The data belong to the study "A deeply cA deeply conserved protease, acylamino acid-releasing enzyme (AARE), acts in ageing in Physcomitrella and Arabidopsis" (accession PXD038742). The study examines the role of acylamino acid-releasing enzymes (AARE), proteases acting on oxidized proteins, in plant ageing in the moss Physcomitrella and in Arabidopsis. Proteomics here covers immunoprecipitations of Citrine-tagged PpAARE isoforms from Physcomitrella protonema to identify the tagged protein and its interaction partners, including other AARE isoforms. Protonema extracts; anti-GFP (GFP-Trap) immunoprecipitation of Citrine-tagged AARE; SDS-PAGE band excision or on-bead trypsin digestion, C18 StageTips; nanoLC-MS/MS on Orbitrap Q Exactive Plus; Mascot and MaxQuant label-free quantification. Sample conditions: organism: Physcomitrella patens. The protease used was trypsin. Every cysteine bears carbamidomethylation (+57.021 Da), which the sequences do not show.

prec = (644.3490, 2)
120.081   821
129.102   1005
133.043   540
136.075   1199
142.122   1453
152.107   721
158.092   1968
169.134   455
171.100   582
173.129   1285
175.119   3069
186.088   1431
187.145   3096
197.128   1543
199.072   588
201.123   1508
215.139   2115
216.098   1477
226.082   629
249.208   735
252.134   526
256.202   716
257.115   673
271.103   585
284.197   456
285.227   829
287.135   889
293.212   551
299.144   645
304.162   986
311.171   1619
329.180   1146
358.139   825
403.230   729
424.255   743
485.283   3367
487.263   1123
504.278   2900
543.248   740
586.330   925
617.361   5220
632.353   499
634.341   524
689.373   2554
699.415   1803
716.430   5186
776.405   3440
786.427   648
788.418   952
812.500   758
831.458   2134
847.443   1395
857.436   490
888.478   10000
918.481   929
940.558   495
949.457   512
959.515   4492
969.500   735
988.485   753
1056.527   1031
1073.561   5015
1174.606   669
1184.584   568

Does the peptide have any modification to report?
No, none to report.

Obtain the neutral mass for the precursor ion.
Result 1286.683 Da; calc: (m/z − 1.00728) × 2.

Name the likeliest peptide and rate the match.
LTNAGDVLTVER (high, 99%)

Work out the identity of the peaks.
888.478 y8; 617.361 y5; 716.430 y6; 1073.561 y10; 959.515 y9; 187.145 a2; 175.119 y1; 504.278 y4; 831.458 y7; 215.139 b2; 158.092 y1-NH3; 311.171 b3-H2O; 197.128 b2-H2O; 201.123 int. TV; 216.098 int. TN; 186.088 int. NA; 173.129 int. TV-CO; 329.180 b3; 1056.527 y10-NH3; 304.162 y2; 287.135 y2-NH3; 403.230 y3; 1174.606 y11

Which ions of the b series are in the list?
b2 and b3.

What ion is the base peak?
m/z 888.478 is labelled y8, which refers to the last 8 residues (GDVLTVER), charge 1+.

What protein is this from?
Large ribosomal subunit protein uL6c (LOC112288782, A9SYQ3, Physcomitrium patens), residues 93 to 104.

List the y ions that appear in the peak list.
y1, y2, y3, y4, y5, y6, y7, y8, y9, y10 and y11.